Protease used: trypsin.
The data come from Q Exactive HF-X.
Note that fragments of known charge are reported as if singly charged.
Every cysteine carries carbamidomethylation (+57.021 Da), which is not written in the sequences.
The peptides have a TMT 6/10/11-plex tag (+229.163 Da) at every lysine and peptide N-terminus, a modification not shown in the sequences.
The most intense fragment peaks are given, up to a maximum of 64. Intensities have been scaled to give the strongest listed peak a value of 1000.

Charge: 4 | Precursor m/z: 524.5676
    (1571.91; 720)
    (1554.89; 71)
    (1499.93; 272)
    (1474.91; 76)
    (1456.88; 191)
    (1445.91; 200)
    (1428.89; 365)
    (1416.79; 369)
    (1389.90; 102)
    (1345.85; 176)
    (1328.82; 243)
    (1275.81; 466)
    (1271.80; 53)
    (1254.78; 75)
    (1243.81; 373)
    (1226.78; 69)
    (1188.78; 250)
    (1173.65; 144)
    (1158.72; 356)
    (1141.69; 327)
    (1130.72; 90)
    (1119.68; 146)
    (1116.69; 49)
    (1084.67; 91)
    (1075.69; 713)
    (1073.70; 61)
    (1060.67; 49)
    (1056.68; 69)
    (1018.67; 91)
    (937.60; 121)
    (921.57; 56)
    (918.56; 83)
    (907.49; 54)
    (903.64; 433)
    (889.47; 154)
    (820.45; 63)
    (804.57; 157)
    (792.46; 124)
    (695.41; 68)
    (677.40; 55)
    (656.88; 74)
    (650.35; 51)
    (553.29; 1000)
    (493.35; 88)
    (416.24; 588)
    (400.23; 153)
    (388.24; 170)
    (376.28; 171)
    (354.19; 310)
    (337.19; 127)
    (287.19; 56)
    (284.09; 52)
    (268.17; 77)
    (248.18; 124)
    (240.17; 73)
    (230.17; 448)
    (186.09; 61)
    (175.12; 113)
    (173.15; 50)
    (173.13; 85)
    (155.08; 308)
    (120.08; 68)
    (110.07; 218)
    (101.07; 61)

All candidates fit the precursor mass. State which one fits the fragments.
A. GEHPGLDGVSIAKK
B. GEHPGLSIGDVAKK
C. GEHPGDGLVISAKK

Choice B (GEHPGLSIGDVAKK). Per candidate, the matched b and y ions number 10 for A, 15 for B and 8 for C.

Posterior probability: 0.99
Identified fragments: immonium H at 110.07, internal PG at 155.08, intact tag at 230.17, internal PGL at 268.17, b1 at 287.19, b5++ at 354.19, y1 at 376.28, a2 at 388.24, b2 at 416.24, b3 at 553.29, b4 at 650.35, a6 at 792.46, y3 at 804.57, b6 at 820.45, b7-H2O at 889.47, y4 at 903.64, b7 at 907.49, y5 at 1018.67, y6 at 1075.69, y7 at 1188.78, y8 at 1275.81, y10-NH3 at 1428.89, y10 at 1445.91